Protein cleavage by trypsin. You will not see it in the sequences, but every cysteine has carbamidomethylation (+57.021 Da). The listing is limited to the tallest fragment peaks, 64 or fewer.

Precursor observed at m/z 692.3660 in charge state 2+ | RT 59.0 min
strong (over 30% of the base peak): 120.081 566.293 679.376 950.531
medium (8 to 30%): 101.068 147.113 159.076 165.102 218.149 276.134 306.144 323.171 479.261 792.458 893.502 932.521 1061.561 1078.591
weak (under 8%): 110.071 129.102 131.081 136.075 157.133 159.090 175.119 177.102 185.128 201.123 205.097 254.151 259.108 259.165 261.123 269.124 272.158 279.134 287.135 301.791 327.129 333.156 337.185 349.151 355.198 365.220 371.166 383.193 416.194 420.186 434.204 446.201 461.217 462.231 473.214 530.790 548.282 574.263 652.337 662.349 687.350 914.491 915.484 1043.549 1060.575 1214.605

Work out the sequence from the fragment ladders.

The 2+ precursor at m/z 692.3660 corresponds to a neutral mass of 1382.717 Da.

For the y series, read from the C-terminus and start from water plus a proton (19.018):
y1 147.113: +128.095 = K
y2 218.149: +71.036 = A
y3 365.220: +147.071 = F
y4 479.261: +114.041 = N
y5 566.293: +87.032 = S
y6 679.376: +113.083 = L/I
y7 792.458: +113.082 = L/I
y8 893.502: +101.044 = T
y9 950.531: +57.029 = G
y10 1078.591: +128.060 = Q
Interval from the last y ion to the full peptide (MH+): 305.13 = unidentified residues

Beginning at a proton (1.007), read the b ions from the N-terminus:
b2 159.076: +158.069 = a gap, perhaps A + S, or G + T
b3 306.144: +147.068 = F
b4 434.204: +128.060 = Q

What the steps support is [158.069]FQGTLLSNFAK; they leave the rest open. L stands for leucine or isoleucine, which have the same mass.

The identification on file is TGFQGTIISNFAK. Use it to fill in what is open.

- TG: calculated 158.069, observed 158.069
Calculated mass 1382.719 Da; observed 1382.717 Da.

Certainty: 0.99
Ion assignments: 120.081 immonium F, 129.102 y1-H2O, 131.081 a2, 147.113 y1, 159.076 b2, 177.102 internal GF-CO, 201.123 y2-NH3, 205.097 internal GF, 218.149 y2, 254.151 internal GTI-H2O, 269.124 internal QGT-H2O, 272.158 internal GTI, 276.134 internal FQ, 287.135 internal QGT, 306.144 b3, 333.156 internal GFQ, 349.151 internal SNF, 365.220 y3, 416.194 b4-H2O, 420.186 internal SNFA, 434.204 b4, 462.231 y4-NH3, 473.214 b5-H2O, 479.261 y4, 530.790 y10-H2O²⁺, 548.282 y5-H2O, 566.293 y5, 574.263 b6-H2O, 662.349 y6-NH3, 679.376 y6, 687.350 b7-H2O, 792.458 y7, 893.502 y8, 932.521 y9-H2O, 950.531 y9, 1060.575 y10-H2O, 1061.561 y10-NH3, 1078.591 y10